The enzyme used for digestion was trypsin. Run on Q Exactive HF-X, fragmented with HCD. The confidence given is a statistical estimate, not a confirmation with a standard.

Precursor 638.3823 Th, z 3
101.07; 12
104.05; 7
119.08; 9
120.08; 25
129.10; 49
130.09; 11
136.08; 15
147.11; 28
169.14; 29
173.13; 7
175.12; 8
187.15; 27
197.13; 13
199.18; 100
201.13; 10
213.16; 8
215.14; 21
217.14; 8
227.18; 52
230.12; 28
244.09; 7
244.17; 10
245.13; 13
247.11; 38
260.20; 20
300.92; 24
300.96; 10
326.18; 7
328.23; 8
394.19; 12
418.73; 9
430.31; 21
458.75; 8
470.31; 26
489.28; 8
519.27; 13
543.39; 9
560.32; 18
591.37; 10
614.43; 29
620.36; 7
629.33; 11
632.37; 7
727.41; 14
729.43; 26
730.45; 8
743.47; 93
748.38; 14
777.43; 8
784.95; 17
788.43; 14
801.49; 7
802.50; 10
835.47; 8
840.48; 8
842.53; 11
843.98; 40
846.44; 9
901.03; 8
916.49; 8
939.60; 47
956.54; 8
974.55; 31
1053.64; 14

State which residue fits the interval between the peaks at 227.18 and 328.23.
A residue mass of 101.05, that of threonine (T), matches the observed gap of 101.05.

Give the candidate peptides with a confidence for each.
LLTQFEKNPVEALGLLK
Confidence in the match: confident, 99%

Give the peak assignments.
101.07: Q immonium, 120.08: F immonium, 129.10: y1-H2O, 130.09: y1-NH3, 147.11: y1, 169.14: PV-CO internal, 187.15: y3^2, 197.13: PV internal, 199.18: a2, 215.14: LT internal, 227.18: b2, 230.12: TQ internal, 260.20: y2, 326.18: PVE internal, 328.23: b3, 430.31: y4, 470.31: y9^2, 543.39: y5, 591.37: y11^2, 614.43: y6, 729.43: y13^2, 743.47: y7, 784.95: y14-NH3^2, 835.47: y15-NH3^2, 843.98: y15^2, 939.60: y9, 956.54: b8-H2O, 974.55: b8, 1053.64: y10

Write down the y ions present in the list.
y1, y2, y3, y4, y5, y6, y7, y9, y10, y11, y13 and y15.

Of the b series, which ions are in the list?
b2, b3 and b8.

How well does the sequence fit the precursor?
With a calculated m/z of 638.3751, the error comes to +11.3 ppm.